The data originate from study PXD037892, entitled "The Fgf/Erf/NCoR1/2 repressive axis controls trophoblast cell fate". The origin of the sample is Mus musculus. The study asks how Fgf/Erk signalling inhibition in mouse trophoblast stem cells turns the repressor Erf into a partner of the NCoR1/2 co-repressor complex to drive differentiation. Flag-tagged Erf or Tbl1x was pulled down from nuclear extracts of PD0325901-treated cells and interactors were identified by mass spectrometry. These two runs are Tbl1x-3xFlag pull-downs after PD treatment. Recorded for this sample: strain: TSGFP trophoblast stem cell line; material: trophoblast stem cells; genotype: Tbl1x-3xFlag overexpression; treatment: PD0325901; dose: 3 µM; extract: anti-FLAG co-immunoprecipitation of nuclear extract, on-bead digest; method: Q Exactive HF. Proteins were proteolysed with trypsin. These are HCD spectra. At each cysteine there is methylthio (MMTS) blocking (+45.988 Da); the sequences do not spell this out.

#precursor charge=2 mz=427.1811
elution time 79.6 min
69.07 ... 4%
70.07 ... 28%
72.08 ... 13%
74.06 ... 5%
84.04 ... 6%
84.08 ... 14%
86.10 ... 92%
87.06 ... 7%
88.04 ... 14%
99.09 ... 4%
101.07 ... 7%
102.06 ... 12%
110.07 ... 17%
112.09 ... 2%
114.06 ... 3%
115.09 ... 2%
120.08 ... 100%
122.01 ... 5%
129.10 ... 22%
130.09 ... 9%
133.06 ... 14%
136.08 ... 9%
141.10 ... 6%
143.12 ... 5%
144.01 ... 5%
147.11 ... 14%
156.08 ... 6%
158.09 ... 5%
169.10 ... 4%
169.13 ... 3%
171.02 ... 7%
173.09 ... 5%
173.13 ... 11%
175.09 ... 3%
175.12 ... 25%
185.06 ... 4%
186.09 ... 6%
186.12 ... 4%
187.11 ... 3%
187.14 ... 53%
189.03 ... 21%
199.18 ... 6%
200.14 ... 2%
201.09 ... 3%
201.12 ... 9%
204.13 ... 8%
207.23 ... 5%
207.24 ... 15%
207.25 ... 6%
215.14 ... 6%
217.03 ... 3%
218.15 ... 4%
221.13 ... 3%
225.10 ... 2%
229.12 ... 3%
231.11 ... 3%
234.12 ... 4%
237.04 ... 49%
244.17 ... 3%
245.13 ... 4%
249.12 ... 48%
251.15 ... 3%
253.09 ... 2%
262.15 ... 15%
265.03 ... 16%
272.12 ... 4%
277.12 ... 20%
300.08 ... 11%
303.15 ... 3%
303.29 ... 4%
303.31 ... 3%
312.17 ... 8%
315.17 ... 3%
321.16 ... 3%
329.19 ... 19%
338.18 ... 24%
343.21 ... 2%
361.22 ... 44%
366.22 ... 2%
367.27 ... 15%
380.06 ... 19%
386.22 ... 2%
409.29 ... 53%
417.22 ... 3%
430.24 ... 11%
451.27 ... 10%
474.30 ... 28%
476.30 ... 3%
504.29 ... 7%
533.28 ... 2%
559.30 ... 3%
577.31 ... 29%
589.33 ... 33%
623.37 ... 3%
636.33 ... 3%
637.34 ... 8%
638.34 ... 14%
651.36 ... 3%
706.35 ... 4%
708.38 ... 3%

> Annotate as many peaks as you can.
175.12 y1 +R; 262.15 y2 +S; 361.22 y3 +V; 474.30 y4 +I; 589.33 y5 +D; 265.03 b2 +DC; 380.06 b3 +D; 158.09 y1-NH3; 245.13 y2-NH3; 343.21 y3-H2O; 88.04 a1; 237.04 a2; 72.08 imm V; 86.10 imm L/I; 112.09 imm R-NH3

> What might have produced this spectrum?
DCDIVSR [95%]

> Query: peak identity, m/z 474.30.
At m/z 474.30 the ion is y4, which denotes the last 4 residues (IVSR), charge 1+.

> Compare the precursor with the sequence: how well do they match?
Theory gives m/z 427.1808; the error is then +0.8 ppm.

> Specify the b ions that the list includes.
b2 and b3.

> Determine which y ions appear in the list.
y1, y2, y3, y4 and y5.